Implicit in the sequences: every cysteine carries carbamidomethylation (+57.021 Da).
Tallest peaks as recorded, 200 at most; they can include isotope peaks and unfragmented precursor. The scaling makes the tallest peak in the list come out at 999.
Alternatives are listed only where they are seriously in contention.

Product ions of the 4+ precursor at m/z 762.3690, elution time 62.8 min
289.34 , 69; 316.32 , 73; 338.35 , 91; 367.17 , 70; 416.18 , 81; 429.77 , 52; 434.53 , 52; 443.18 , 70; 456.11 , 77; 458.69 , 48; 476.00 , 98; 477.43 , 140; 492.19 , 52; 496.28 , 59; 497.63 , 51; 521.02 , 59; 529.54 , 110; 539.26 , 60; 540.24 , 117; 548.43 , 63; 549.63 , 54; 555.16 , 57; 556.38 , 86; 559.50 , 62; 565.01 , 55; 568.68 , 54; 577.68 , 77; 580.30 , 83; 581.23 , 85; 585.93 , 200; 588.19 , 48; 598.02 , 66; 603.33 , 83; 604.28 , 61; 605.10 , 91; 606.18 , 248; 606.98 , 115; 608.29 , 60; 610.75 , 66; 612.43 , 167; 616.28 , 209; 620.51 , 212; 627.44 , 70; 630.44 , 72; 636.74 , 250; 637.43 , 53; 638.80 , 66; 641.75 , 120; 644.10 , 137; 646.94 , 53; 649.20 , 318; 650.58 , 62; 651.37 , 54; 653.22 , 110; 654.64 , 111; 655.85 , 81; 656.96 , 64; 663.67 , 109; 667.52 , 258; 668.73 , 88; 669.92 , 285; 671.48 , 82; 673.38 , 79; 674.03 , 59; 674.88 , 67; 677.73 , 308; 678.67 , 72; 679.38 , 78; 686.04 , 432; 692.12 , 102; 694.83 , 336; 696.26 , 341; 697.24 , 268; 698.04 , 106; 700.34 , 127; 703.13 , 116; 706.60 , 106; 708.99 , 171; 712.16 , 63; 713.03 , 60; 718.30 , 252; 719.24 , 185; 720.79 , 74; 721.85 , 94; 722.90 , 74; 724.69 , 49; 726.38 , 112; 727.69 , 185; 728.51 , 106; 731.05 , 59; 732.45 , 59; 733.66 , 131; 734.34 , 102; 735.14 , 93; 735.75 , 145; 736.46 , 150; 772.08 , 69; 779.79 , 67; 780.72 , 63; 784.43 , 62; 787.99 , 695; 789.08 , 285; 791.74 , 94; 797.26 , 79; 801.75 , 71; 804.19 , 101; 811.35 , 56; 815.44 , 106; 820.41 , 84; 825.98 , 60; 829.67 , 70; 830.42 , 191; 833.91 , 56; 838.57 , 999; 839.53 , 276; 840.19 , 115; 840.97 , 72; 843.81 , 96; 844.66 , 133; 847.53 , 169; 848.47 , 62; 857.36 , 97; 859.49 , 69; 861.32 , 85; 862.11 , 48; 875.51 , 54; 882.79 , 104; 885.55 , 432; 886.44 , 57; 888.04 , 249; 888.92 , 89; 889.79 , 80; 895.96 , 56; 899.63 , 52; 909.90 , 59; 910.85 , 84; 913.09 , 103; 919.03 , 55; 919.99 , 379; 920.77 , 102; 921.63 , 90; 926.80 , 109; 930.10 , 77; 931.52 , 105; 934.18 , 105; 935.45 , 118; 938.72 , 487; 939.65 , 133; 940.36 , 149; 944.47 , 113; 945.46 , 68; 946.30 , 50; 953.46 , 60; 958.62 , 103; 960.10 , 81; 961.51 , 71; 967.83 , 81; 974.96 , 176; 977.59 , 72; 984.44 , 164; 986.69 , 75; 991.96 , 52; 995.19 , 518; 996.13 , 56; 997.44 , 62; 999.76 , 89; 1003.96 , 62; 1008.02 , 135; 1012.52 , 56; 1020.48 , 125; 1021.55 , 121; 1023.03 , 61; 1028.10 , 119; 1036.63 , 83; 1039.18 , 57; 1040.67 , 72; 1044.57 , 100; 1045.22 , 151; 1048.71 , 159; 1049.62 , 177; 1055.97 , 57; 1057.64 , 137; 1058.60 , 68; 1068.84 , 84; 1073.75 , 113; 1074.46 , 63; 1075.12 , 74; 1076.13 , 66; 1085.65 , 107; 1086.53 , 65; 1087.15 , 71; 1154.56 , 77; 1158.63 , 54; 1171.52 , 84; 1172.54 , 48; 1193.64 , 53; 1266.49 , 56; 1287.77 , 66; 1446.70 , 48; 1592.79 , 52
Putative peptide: YKAEEHTVVLTVTGEPCHFPFQYHR via the M+1 peak [0.40]
Fragment matches:
- y13 2+, 838.57
- y12 2+, 787.99
- y16 2+, 995.19
- y15 2+, 938.72
- b12 2+, 686.04
- y10 2+, 694.83
- y14 2+, 888.04
- b10 2+ or b16 3+, 585.93
- y6, 847.53
- b13 2+, 736.46
- b8-H2O, 940.36
- b9, 1057.64
- b9 2+, 529.54
- y17 2+, 1044.57
- y4, 603.33
- b7, 859.49
- b9 iso1, 1058.60
- y6 iso1, 848.47
- b4, 492.19

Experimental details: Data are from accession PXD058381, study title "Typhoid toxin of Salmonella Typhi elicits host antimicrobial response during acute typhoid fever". Source species: Homo sapiens. Plasma proteomics of human participants challenged with wild-type toxigenic or toxin-negative Salmonella Typhi, compared with uninfected baseline samples. The study asks which host proteins are released in response to typhoid toxin during bacteraemia. Sample conditions: material: blood plasma, immunodepleted of 14 abundant proteins. The proteins had been digested by trypsin. The instrument in this experiment was LTQ Orbitrap Elite; ions were fragmented by CID. Fragments were measured at unit resolution, so match them within 0.5 m/z.